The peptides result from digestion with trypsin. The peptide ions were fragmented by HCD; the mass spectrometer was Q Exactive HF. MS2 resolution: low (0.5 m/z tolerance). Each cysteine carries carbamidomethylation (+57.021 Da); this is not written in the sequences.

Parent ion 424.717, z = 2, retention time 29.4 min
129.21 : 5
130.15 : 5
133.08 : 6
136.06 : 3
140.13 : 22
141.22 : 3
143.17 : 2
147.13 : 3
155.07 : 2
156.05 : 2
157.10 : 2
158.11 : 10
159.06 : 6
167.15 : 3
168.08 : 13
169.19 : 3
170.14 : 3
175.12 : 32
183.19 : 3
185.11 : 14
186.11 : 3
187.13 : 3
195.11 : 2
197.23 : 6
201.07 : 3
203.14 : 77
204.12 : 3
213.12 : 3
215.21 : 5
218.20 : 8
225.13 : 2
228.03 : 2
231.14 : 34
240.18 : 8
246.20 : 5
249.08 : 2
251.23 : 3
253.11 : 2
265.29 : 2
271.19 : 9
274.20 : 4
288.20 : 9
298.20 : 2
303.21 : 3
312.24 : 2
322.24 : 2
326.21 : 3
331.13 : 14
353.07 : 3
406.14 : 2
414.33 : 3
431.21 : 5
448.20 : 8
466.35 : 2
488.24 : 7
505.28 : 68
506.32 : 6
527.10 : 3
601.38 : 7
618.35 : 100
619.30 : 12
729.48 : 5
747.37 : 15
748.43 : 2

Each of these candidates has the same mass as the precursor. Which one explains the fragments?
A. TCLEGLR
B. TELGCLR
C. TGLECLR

B

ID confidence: 99%
Matched peaks: 175.12 -> y1, 288.20 -> y2, 448.20 -> y3, 505.28 -> y4, 618.35 -> y5, 747.37 -> y6, 231.14 -> b2, 157.10 -> y1-H2O, 158.11 -> y1-NH3, 271.19 -> y2-NH3, 431.21 -> y3-NH3, 488.24 -> y4-NH3, 213.12 -> b2-H2O, 326.21 -> b3-H2O, 203.14 -> a2, 506.32 -> y4 isotope, 619.30 -> y5 isotope, 748.43 -> y6 isotope